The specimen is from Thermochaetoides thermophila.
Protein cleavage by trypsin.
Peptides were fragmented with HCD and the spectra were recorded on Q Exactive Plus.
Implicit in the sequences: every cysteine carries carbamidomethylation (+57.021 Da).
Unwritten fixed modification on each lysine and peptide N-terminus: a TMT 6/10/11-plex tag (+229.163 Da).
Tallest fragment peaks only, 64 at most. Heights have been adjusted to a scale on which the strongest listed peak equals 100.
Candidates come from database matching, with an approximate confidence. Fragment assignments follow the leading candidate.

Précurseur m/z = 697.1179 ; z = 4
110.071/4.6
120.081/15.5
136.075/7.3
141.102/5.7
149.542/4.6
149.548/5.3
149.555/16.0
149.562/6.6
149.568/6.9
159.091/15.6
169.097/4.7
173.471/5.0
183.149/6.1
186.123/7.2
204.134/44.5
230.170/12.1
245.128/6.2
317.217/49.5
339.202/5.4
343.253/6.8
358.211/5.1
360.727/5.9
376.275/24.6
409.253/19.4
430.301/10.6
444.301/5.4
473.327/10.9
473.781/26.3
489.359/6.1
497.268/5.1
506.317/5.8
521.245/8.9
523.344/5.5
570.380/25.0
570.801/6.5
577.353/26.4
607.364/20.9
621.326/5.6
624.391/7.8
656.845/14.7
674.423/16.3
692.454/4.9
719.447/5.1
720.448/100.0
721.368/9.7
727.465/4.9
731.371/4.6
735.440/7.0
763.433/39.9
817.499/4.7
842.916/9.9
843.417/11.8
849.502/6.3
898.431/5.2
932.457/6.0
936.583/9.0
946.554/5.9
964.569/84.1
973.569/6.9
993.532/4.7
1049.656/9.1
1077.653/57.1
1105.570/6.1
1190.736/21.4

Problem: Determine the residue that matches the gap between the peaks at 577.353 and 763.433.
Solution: The peaks are 186.080 apart, matching tryptophan (W) with residue mass 186.079.

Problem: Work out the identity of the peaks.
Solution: y1 +K = 376.28 | y2 +P = 473.33 | y3 +P = 570.38 | y8 = 993.53 | y8^2+ = 497.27 | y9^2+ +F = 570.80 | y10^2+ +T = 621.33 | y11^2+ +A = 656.85 | y12^2+ +Q(+0.98) = 721.37 | y14^2+ +GW = 842.92 | b2 +YI = 506.32 | b3 +A = 577.35 | b4 +W = 763.43 | b6 +PL = 973.57 | y15-NH3^2+ = 898.43 | a4 = 735.44 | int(PLQ) = 339.20 | immonium H = 110.07 | immonium F = 120.08 | immonium Y = 136.08 | immonium W = 159.09 | tag ion = 230.17 | y14^2+ M+1 = 843.42

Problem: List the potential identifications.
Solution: YIAWPLQGWQ(+0.98)ATFGGGDHPPK
Probability: 95%

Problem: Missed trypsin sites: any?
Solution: No, none.

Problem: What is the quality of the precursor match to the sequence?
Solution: Calculated m/z: 697.1180; error: -0.2 ppm.

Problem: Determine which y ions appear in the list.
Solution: y1, y2, y3, y8, y9, y10, y11, y12 and y14.

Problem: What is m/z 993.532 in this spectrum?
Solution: m/z 993.532 is y8: the last 8 residues (GGGDHPPK), charge 1+.